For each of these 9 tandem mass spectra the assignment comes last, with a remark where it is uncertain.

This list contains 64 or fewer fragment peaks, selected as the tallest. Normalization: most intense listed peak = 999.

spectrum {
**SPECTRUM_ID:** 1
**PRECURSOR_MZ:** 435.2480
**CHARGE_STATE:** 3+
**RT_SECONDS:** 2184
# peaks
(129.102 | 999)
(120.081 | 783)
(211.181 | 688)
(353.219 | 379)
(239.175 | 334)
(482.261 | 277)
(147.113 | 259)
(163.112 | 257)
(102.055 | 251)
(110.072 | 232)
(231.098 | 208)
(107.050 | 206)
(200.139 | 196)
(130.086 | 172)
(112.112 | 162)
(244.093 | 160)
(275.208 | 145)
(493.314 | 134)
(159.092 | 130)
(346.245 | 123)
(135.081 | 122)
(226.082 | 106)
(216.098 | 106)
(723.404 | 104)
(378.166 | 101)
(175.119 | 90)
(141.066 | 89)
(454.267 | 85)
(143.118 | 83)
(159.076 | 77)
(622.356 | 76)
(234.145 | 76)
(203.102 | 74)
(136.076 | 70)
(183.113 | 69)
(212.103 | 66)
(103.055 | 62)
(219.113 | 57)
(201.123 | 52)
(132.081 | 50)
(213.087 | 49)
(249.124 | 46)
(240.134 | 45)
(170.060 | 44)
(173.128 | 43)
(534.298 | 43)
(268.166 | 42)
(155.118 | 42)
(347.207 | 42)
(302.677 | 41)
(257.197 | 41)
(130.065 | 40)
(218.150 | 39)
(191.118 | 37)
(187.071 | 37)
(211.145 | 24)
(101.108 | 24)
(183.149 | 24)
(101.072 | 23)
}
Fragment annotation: 101.108 Imm-K, 102.055 Imm-E, 112.112 a1, 120.081 Imm-F, 129.102 y1-H2O, 130.086 y1-NH3, 147.113 y1, 173.128 int VT-CO, 183.113 int VT-H2O, 191.118 int FA-CO, 200.139 int AK, 201.123 int VT, 203.102 int TE-CO, 211.181 a2, 213.087 int TE-H2O, 216.098 int NE-CO, 219.113 int FA, 226.082 int NE-H2O, 231.098 int TE, 239.175 b2, 244.093 int NE, 257.197 y2-H2O, 275.208 y2, 302.677 y5-H2O++, 346.245 y3, 347.207 int FAK, 353.219 b3, 378.166 int TEF, 454.267 a4, 482.261 b4, 493.314 y4, 622.356 y5, 723.404 y6
Candidates:
1. [Delta:H(2)C(2)]-LVNEVTEFAKK | fairly confident
Calculated mass: 1302.7184 Da
Mass error: +2.9 ppm
Bond coverage: 9 of 10
Measured neutral mass: 1302.722 Da

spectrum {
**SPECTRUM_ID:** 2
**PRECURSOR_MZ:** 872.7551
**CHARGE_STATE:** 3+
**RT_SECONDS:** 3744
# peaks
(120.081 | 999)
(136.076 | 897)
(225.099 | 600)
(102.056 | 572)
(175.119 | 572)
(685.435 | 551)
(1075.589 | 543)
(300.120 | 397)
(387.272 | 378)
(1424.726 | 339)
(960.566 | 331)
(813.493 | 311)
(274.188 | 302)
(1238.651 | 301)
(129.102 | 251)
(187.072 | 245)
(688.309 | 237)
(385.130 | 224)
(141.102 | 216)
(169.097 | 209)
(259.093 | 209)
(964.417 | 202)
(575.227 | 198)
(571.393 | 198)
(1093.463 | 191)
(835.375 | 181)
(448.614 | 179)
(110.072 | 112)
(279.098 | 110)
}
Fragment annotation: 102.056 Imm-E, 120.081 Imm-F, 136.076 Imm-Y, 175.119 y1, 187.072 int GE, 259.093 int EE, 274.188 y2, 279.098 int YD, 387.272 y3, 571.393 y5, 575.227 b4, 685.435 y6, 688.309 b5, 813.493 y7, 835.375 b6, 960.566 y8, 964.417 b7, 1075.589 y9, 1093.463 b8, 1238.651 y10, 1424.726 y12
Candidates:
1. [Carbamidomethyl]-KNC[Carbamidomethyl]DLFEEVGEYDFQNALIVR | tentative
2. KNC[Carbamidomethyl]D[Carbamidomethyl]LFEEVGEYDFQNALIVR | doubtful
Too few site-determining ions to place the modification firmly.
Measured neutral mass: 2615.243 Da

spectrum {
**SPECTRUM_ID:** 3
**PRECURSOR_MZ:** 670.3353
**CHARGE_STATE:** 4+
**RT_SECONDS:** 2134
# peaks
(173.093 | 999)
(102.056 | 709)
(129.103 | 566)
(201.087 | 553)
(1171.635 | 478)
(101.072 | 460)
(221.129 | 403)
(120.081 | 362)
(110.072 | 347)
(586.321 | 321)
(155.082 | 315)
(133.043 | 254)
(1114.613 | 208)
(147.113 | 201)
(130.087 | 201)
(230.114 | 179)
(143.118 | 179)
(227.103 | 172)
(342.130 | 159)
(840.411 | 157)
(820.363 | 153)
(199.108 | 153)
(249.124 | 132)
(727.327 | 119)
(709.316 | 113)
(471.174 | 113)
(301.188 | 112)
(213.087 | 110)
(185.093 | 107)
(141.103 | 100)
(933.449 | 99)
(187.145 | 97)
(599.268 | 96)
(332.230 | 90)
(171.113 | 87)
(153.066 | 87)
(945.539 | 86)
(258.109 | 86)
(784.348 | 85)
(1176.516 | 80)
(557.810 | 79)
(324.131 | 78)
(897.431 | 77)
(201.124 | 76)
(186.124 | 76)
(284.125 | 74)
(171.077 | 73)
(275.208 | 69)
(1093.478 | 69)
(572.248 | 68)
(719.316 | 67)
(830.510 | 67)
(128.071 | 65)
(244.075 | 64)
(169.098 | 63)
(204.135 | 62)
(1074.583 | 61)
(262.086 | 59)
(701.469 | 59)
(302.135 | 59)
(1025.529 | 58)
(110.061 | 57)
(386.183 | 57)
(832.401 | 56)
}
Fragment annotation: 101.072 Imm-Q, 102.056 Imm-E, 110.072 Imm-H, 120.081 Imm-F, 129.103 y1-H2O, 130.087 y1-NH3, 133.043 Imm-C(cam), 147.113 y1, 173.093 a2, 201.087 b2, 284.125 b3-H2O, 302.135 b3, 324.131 int HAD, 332.230 y2, 342.130 int PED, 386.183 int TFH, 471.174 int PEDE, 586.321 y9++, 599.268 int PEDEK, 701.469 y5, 727.327 int PEDEKQ, 830.510 y6, 945.539 y7, 1074.583 y8, 1171.635 y9
Candidates:
1. AETFTFHADIC[Carbamidomethyl]TLPEDEKQIK[Carbamidomethyl]K | doubtful
2. AETFTFHADIC[Carbamidomethyl]TLPEDEK[Carbamidomethyl]QIKK | doubtful
Too few site-determining ions to place the modification firmly.
Measured neutral mass: 2677.312 Da

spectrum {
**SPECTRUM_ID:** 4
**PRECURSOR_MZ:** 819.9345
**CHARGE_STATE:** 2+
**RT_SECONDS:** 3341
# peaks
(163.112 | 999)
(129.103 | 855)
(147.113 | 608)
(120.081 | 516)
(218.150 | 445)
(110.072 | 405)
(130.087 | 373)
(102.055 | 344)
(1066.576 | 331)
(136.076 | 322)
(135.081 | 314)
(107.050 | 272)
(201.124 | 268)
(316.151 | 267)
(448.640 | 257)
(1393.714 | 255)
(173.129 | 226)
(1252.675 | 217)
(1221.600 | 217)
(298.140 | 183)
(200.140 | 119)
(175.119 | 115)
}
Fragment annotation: 102.055 Imm-E, 129.103 y1-H2O, 130.087 y1-NH3, 147.113 y1, 173.129 a2, 200.140 y2-H2O, 201.124 b2, 218.150 y2, 298.140 b3-H2O, 316.151 b3, 1066.576 y10, 1221.600 b12, 1252.675 y12
Candidates:
1. LSDASVLEAALESLAK and a sodium ion in place of a proton (+21.982 Da), position not fixed by the fragments | tentative
Measured neutral mass: 1637.854 Da

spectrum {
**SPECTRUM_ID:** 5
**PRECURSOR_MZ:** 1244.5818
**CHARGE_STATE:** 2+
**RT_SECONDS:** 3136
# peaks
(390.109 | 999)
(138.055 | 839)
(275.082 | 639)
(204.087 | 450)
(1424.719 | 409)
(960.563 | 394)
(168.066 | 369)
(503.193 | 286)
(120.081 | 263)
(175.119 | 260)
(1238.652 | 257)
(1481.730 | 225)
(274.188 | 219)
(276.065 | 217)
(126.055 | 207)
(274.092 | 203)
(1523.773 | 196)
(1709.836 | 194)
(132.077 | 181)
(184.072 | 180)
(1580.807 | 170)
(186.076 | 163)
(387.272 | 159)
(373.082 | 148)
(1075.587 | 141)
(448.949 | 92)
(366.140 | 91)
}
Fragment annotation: 120.081 Imm-F, 175.119 y1, 274.188 y2, 275.082 b2, 276.065 int C[Carbamidomethyl]D, 373.082 b3-NH3, 387.272 y3, 390.109 b3, 503.193 b4, 960.563 y8, 1075.587 y9, 1238.652 y10, 1424.719 y12, 1523.773 y13
Candidates:
1. NC[Carbamidomethyl]DLFEE[Carbamidomethyl]VGEYDFQNALIVR | doubtful
2. NC[Carbamidomethyl]DLFEEVGE[Carbamidomethyl]YDFQNALIVR | doubtful
Too few site-determining ions to place the modification firmly.
Measured neutral mass: 2487.149 Da

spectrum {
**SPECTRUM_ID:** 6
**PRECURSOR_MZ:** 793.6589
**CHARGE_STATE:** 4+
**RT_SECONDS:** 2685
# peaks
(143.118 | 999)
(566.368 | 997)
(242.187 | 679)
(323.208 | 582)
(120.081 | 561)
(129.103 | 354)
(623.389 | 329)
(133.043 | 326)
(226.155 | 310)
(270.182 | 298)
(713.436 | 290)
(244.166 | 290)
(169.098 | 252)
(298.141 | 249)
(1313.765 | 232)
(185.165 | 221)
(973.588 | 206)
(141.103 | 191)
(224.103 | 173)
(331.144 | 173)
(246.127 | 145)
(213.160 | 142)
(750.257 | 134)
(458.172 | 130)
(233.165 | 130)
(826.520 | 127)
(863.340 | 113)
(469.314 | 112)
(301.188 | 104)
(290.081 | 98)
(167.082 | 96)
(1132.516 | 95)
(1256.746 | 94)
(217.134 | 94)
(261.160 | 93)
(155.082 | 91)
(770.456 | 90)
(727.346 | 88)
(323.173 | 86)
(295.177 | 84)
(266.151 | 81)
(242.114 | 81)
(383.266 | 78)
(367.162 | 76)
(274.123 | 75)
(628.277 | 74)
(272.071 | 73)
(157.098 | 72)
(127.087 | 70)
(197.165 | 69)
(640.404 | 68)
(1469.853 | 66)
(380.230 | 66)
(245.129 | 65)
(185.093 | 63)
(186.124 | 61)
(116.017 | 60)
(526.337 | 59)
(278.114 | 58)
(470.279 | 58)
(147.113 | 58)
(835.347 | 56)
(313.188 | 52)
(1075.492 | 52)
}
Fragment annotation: 120.081 Imm-F, 129.103 y1-H2O, 133.043 Imm-C(cam), 147.113 y1, 185.165 a2, 213.160 b2, 224.103 int GPS-H2O, 226.155 y2-H2O, 242.114 int GPS, 244.166 y2, 270.182 int LGV, 298.141 int PAE, 323.208 int PPK, 331.144 int C[Carbamidomethyl]LG, 458.172 int C[Carbamidomethyl]PAE, 469.314 y4, 470.279 int FPPK, 566.368 y5, 628.277 int PAEC[Carbamidomethyl]LG, 713.436 y6, 826.520 y7, 973.588 y8, 1132.516 b9, 1256.746 y11, 1313.765 y12, 1469.853 y14
Candidates:
1. IVIK[Carboxymethyl]EC[Carbamidomethyl]NGC[Carbamidomethyl]PAEC[Carbamidomethyl]LGVGPSVFIFPPKPK | doubtful
Measured neutral mass: 3170.606 Da

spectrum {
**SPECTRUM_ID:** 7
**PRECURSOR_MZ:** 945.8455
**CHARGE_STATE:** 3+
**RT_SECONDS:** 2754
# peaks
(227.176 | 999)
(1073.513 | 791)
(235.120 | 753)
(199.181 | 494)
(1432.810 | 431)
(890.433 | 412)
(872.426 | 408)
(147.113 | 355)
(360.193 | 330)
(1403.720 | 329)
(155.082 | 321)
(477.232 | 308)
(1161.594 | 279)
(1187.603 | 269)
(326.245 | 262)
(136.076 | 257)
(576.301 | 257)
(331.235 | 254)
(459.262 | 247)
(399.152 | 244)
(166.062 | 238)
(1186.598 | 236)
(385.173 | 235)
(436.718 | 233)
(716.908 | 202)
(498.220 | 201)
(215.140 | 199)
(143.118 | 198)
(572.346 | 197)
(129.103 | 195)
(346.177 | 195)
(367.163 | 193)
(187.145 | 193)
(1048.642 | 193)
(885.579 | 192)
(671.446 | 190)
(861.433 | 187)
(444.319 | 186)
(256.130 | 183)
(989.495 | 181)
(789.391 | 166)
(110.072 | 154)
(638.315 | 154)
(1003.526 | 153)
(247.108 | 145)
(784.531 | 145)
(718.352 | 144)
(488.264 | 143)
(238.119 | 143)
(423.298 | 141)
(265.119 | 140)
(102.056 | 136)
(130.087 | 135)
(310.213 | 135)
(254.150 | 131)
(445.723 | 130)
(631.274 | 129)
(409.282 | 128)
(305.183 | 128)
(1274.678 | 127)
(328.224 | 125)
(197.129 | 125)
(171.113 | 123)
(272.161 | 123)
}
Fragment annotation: 102.056 Imm-E, 110.072 Imm-H, 129.103 y1-H2O, 130.087 y1-NH3, 136.076 Imm-Y, 143.118 int GL-CO, 147.113 y1, 155.082 int PG, 171.113 int GL, 187.145 int TI-CO, 197.129 int TI-H2O, 215.140 int TI, 235.120 b2, 238.119 int PGT-H2O, 247.108 int YT-H2O, 254.150 int PGV, 256.130 int PGT, 265.119 int YT, 272.161 int ITG, 331.235 y3, 385.173 int EPGT, 436.718 b9-H2O++, 444.319 y4, 445.723 b9++, 488.264 b5, 671.446 y6, 716.908 y13++, 718.352 b7, 784.531 y7, 789.391 b8, 872.426 b9-H2O, 885.579 y8, 890.433 b9, 1003.526 b10, 1048.642 y9, 1161.594 b12, 1187.603 b23-H2O++, 1274.678 b13, 1403.720 b14, 1432.810 y13
Candidates:
1. PHPGVTEATITGLEPGTEYTIQVIAIK | confident
Calculated mass: 2834.5066 Da
Mass error: +2.9 ppm
Bond coverage: 16 of 26
Measured neutral mass: 2834.515 Da

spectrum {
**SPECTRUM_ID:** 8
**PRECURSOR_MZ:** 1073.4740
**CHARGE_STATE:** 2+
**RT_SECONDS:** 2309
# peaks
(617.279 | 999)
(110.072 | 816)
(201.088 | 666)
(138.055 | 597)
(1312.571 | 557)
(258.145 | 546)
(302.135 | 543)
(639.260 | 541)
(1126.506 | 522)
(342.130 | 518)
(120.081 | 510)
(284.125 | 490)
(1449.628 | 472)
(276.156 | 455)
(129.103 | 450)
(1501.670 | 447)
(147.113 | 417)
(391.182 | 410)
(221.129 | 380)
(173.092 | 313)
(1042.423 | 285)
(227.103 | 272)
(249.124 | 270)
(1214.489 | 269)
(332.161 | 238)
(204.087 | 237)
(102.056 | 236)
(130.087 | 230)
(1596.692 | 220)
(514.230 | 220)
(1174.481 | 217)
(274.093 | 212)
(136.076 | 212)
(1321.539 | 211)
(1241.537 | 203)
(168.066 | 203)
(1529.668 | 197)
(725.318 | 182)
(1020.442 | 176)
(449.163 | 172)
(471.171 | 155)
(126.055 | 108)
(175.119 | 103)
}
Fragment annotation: 102.056 Imm-E, 110.072 Imm-H, 120.081 Imm-F, 129.103 y1-H2O, 130.087 y1-NH3, 147.113 y1, 173.092 a2, 201.088 b2, 221.129 int TF-CO, 249.124 int TF, 258.145 y2-H2O, 276.156 y2, 284.125 b3-H2O, 302.135 b3, 391.182 y3, 639.260 y5, 725.318 y12++, 1020.442 b9, 1126.506 y9, 1241.537 y10, 1312.571 y11, 1449.628 y12, 1596.692 y13
Candidates:
1. AETFTFHADIC[Carbamidomethyl]TLPEDEK, carrying a sodium ion in place of a proton (+21.982 Da) at an undetermined site | fairly confident
Measured neutral mass: 2144.933 Da

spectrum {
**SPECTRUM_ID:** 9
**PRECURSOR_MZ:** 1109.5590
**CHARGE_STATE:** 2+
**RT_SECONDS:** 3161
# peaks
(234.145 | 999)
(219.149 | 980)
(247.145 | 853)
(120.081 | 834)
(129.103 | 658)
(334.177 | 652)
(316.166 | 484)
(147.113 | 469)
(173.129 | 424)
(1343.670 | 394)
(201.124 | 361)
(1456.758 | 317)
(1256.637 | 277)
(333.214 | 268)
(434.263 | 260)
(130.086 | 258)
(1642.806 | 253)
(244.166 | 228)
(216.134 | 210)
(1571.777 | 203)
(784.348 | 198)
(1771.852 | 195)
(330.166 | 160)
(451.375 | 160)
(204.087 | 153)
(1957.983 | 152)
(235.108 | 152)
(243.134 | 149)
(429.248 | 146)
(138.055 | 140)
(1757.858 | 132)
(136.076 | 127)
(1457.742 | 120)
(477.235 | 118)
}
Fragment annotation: 120.081 Imm-F, 129.103 y1-H2O, 130.086 y1-NH3, 147.113 y1, 173.129 int SL-CO, 201.124 int SL, 216.134 y2-H2O, 219.149 a2, 234.145 y2, 235.108 int FS, 243.134 int LE, 247.145 b2, 316.166 b3-H2O, 330.166 int SLE, 333.214 y3, 334.177 b3, 429.248 b4-H2O, 434.263 y4, 477.235 int FSLE, 1256.637 y12, 1343.670 y13, 1456.758 y14, 1571.777 y15, 1642.806 y16, 1771.852 y17
Candidates:
1. VFSLEADLSGIAEETSLTVSK + a sodium ion in place of a proton (+21.982 Da) (site open) | fairly confident
Measured neutral mass: 2217.103 Da

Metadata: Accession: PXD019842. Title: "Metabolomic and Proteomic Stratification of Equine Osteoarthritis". The sample was taken from Equus caballus. Synovial fluid from horses with varying osteoarthritis severity was analysed by label-free proteomics, both native and after ProteoMiner depletion. The study aims to find protein markers that stratify osteoarthritis severity. Protein digestion was performed with trypsin. Measured on Q Exactive.